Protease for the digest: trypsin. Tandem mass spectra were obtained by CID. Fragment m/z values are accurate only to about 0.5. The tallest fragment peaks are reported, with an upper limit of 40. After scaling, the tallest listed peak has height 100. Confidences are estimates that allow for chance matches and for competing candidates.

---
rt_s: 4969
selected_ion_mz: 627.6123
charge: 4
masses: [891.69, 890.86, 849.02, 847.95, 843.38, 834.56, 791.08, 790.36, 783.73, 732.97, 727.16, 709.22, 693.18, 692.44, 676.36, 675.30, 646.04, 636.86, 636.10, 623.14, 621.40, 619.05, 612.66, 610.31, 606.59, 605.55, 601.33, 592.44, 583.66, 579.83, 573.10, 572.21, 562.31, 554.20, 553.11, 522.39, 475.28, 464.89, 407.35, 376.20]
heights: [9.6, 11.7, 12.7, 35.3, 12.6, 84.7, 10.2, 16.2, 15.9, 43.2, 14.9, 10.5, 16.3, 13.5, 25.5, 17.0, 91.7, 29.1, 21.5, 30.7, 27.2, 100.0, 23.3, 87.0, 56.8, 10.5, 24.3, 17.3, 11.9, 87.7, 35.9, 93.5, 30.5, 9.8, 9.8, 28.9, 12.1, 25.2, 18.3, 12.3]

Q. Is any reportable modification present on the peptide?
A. Yes, the following: a TMT 6/10/11-plex tag on the N-terminus and a TMT 6/10/11-plex tag on K18.

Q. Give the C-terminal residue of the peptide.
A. K, that is, lysine.

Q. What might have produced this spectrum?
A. (+229.16)-LYLGHDDDILSLTIHPVK(+229.16), probability 0.99

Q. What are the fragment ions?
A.
  376.20 y1
  464.89 b6^2+
  475.28 y2
  522.39 b7^2+
  554.20 y3-H2O
  562.31 y8^2+
  572.21 y3
  573.10 y3 M+1
  579.83 b8^2+
  601.33 b3-H2O
  619.05 y9^2+
  623.14 prec-H2O^4+
  636.10 b9^2+
  646.04 b15^3+
  675.30 y10^2+
  676.36 b4
  693.18 b10^2+
  709.22 y4
  732.97 y11^2+
  790.36 y12^2+
  834.56 b13-H2O^2+
  843.38 b13^2+
  847.95 y13^2+
  890.86 b14-H2O^2+

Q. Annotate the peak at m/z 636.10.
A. m/z 636.10 is b9^2+: the first 9 residues (LYLGHDDDI), charge 2+.

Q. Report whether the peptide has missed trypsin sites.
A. Zero missed sites.

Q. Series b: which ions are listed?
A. b4, b6, b7, b8, b9, b10, b13 and b15.

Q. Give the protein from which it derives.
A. Echinoderm microtubule-associated protein-like 6 (Eml6, Q5SQM0), residues 722 to 739.